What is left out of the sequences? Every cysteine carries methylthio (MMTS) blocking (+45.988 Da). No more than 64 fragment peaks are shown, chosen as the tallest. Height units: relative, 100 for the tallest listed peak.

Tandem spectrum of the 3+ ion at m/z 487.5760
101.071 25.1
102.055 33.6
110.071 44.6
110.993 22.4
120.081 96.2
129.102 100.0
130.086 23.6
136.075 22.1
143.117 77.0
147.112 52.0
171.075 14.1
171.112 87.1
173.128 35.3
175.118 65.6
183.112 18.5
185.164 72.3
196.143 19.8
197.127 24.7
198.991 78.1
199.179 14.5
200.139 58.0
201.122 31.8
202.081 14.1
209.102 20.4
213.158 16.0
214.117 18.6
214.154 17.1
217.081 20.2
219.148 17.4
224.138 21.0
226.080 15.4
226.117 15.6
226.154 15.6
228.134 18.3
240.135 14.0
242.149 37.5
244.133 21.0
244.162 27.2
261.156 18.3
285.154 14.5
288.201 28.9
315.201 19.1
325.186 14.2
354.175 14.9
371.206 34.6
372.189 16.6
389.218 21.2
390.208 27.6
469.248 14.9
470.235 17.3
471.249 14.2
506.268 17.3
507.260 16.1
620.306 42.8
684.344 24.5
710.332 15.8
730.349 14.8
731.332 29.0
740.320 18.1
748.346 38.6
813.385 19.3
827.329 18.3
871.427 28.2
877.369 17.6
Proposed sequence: VAVNSLENM[+15.9949]PSQR, firm
Chemical formula: C59H101N19O22S | Backbone bonds with an ion: 6 of 12 | From protein: Protein LDB19 (LDB19, Q12502) | Organism: Saccharomyces cerevisiae | Measured neutral mass: 1459.706 Da
Fragment ions: b2 = 171.112, a2 = 143.117, y1 = 175.118, imm. E = 102.055, y3 = 390.208, imm. Q = 101.071, y6-CH4SO = 684.344, y4^2+ = 244.133, y7-CH4SO = 813.385, y7 = 877.369, y4-NH3 = 470.235, y4-H2O = 469.248, internal AVN = 285.154, b5 = 471.249

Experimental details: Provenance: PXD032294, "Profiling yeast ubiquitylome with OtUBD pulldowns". Sample organism: Saccharomyces cerevisiae. Sample conditions: material: whole cell lysate, affinity pulldown eluate; medium: YPD; time: mid-exponential phase. The enzyme used for digestion was trypsin. Instrument for these spectra: Q Exactive.